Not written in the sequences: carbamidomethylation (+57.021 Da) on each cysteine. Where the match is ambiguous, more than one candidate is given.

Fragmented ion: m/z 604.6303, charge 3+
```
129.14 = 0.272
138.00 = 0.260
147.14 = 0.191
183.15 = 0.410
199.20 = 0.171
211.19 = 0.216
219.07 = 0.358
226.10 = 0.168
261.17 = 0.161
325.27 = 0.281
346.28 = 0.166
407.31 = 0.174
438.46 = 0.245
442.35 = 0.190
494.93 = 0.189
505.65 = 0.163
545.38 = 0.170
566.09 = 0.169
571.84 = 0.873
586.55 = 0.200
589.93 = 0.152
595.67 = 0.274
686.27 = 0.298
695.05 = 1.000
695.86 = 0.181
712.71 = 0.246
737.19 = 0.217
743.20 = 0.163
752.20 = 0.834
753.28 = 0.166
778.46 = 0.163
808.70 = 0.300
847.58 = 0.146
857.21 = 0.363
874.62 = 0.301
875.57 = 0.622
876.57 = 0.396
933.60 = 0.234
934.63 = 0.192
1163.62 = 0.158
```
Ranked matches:
1) VPLNPQMDEDKHFNK | 0.99
PTMs: none
Chemical formula: C79H122N22O25S
Monoisotopic mass: 1810.8672 Da
Matched intensity: 42%
Bond coverage: 8 of 14
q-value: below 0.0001
From protein: Uncharacterized protein (TGME49_223040, S8FBB2)
Protein's organism: Toxoplasma gondii
Neutral mass: 1810.869 Da
Residues the ladder does not order: P5-Q6, M7-K11, H12-F13
Fragment ions:
147.14	y1+
261.17	y2+
545.38	y4+
1163.62	y9+
695.05	y11++
752.20	y12++
808.70	y13++
857.21	y14++
571.84	y14+++
325.27	b6++
129.14	y1-H2O+
407.31	b4-NH3+

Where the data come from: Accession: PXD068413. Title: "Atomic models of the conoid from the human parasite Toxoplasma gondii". Species of origin: Toxoplasma gondii. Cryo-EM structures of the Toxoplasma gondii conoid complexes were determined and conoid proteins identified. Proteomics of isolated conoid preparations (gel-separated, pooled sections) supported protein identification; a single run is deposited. The proteins were cleaved with trypsin. Mass spectrometer: Orbitrap Eclipse. Fragment tolerance: 0.5 m/z.